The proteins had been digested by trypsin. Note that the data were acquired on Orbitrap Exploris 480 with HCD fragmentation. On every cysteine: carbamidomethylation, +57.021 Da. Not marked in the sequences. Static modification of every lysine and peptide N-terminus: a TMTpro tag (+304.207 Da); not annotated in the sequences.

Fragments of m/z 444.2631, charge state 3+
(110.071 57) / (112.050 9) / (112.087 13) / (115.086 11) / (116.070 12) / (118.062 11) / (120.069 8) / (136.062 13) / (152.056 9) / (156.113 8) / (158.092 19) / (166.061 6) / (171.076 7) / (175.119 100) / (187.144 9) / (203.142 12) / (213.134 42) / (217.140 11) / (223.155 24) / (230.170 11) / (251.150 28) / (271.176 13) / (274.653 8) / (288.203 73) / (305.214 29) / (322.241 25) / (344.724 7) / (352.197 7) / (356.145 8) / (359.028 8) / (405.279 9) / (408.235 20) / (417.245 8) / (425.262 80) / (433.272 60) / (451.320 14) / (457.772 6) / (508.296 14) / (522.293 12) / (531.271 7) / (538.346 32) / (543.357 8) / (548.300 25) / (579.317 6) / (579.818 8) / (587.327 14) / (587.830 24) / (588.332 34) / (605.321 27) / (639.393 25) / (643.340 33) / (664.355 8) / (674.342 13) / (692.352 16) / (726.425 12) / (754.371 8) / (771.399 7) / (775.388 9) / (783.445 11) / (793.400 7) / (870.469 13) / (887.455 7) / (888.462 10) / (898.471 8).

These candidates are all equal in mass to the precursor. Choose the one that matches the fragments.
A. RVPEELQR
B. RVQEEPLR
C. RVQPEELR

C, which is RVQPEELR.

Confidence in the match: firm, 99%
Peak annotations: 175.119 y1 | 288.203 y2 | 417.245 y3 | 643.340 y5 | 771.399 y6 | 870.469 y7 | 344.724 b3++ | 457.772 b5++ | 522.293 b6++ | 158.092 y1-NH3 | 271.176 y2-NH3 | 754.371 y6-NH3 | 543.357 b2-NH3 | 356.145 internal-PEE | 112.087 immonium R-NH3 | 305.214 whole tag
Apparently also in the isolation window: QDGSTIHIR/3 at m/z 444.25, with 425.262 y3 | 538.346 y4 | 548.300 b2 | 605.321 b3 | 639.393 y5 | 692.352 b4 | 726.425 y6 | 783.445 y7 | 793.400 b5 | 898.471 y8